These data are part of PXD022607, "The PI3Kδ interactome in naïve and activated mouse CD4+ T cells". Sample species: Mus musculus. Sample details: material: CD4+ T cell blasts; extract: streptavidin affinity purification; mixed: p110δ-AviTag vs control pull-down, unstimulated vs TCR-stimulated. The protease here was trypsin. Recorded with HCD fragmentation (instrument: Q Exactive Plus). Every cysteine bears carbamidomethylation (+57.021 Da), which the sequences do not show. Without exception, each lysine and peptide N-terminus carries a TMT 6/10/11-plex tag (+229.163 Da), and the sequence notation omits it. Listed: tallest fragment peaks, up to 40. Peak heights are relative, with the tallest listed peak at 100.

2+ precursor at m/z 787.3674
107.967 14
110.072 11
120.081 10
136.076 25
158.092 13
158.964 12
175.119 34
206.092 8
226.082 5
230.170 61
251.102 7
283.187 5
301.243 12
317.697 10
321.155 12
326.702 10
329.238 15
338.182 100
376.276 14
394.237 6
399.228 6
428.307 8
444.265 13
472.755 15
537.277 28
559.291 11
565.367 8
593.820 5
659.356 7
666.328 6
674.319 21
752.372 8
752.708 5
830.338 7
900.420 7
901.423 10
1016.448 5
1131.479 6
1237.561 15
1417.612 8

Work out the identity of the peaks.
175.119 y1
338.182 y2
900.420 y7
329.238 b1
444.265 b2
559.291 b3
674.319 b4
158.092 y1-NH3
321.155 y2-NH3
301.243 a1
120.081 Imm-F
136.076 Imm-Y
230.170 tag ion

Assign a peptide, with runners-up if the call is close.
VDDDFTAQDYR - 0.99